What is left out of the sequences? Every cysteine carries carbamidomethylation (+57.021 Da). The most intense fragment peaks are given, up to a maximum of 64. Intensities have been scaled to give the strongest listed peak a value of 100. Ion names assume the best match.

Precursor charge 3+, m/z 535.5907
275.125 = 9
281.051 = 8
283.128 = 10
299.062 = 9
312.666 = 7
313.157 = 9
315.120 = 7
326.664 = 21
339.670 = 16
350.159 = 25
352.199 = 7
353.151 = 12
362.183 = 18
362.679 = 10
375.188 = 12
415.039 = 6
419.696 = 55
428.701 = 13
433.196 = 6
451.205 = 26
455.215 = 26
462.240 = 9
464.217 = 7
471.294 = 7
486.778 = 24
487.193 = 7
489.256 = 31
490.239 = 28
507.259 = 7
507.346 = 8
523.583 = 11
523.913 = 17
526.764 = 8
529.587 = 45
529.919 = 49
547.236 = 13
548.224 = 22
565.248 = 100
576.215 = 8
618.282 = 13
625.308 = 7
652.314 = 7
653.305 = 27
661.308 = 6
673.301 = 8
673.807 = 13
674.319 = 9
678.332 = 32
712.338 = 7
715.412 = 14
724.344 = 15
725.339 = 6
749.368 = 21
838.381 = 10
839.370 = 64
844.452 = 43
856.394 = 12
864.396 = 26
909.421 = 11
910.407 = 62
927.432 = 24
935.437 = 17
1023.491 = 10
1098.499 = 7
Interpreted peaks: [(275.125, "internal HH"), (283.128, "y5++"), (326.664, "b5-H2O++"), (339.670, "y6++"), (350.159, "y3"), (352.199, "b3-H2O"), (362.183, "b6-H2O++"), (375.188, "y7++"), (419.696, "b7-H2O++"), (428.701, "b7++"), (433.196, "y4-H2O"), (451.205, "y4"), (455.215, "b8-H2O++"), (464.217, "b8++"), (487.193, "internal HYAD"), (489.256, "b4-H2O"), (490.239, "b4-NH3"), (529.587, "precursor-H2O+++"), (529.919, "precursor-NH3+++"), (547.236, "y5-H2O"), (548.224, "y5-NH3"), (565.248, "y5"), (618.282, "y11++"), (652.314, "b5-H2O"), (653.305, "b5-NH3"), (661.308, "y6-NH3"), (673.301, "y12-H2O++"), (678.332, "y6"), (724.344, "b6-NH3"), (749.368, "y7"), (838.381, "b7-H2O"), (839.370, "b7-NH3"), (856.394, "b7"), (864.396, "y8"), (909.421, "b8-H2O"), (910.407, "b8-NH3"), (927.432, "b8"), (935.437, "y9"), (1023.491, "b9-NH3"), (1098.499, "y10")]
Best match: QLQHYADALNTHHG
Certainty: almost certain, 99%
Modified residues: none
Chemical formula: C69H101N23O22
Cleavages seen: 9 of 13
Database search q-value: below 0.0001
Organism: Myxococcus xanthus
Observed mass: 1603.750 Da
Order taken from the database: Q1-Q3, H12-G14

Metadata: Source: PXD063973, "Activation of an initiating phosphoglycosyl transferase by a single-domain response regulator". The sample comes from Myxococcus xanthus DK 1622. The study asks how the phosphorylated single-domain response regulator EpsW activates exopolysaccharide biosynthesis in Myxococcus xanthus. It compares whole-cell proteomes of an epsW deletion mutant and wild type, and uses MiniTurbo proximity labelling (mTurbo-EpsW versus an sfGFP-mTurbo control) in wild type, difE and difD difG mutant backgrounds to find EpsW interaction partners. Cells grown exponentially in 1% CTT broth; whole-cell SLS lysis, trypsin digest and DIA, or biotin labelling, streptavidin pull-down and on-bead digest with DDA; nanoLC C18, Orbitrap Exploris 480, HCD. The sample: strain: DK1622 background; material: cells. Proteolytic enzyme: trypsin. The instrument in this experiment was Orbitrap Exploris 480; ions were fragmented by HCD.